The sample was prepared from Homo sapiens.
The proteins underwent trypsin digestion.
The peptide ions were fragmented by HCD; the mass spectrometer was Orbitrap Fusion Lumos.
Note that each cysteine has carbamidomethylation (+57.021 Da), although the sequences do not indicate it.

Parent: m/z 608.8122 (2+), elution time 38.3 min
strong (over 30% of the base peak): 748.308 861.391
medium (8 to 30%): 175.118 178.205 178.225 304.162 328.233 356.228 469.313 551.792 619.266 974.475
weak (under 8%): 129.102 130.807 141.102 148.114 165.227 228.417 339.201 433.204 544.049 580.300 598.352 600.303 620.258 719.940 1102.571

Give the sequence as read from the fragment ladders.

The precursor's neutral mass is 1215.610 Da, given m/z 608.8122 and charge 2+.

y ions: C-terminus first, starting mass water plus a proton (19.018):
y1 175.118: +156.100 = R
y2 304.162: +129.044 = E
y3 433.204: +129.042 = E
y ion 619.266: +186.062 = a gap that may be W, or A + D, or E + G (this step gives no order)
y ion 748.308: +129.042 = E
y ion 861.391: +113.083 = L/I
y ion 974.475: +113.084 = L/I
Remaining mass between the last y ion and MH+: 242.14 = a gap that may be E + L/I, or K + N (this step gives no order)

b series from the N-terminal end, starting value H+ (1.007):
b ion 356.228: +355.221 = a gap (residues unknown)
b ion 469.313: +113.085 = L/I
b ion 598.352: +129.039 = E

Together the steps give [242.14]LLE[186.062]EER, with each open stretch written as its mass. I and L are not distinguished.

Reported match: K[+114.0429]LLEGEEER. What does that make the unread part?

242.14: K[+114.0429], 242.138 by calculation
186.062: GE, 186.064 by calculation
Its calculated mass is 1215.610 Da, and the precursor gives 1215.610.

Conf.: 0.99
Interpreted peaks: [(175.118, "y1"), (304.162, "y2"), (328.233, "a2"), (339.201, "b2-NH3"), (356.228, "b2"), (433.204, "y3"), (469.313, "b3"), (598.352, "b4"), (619.266, "y5"), (748.308, "y6"), (861.391, "y7"), (974.475, "y8")]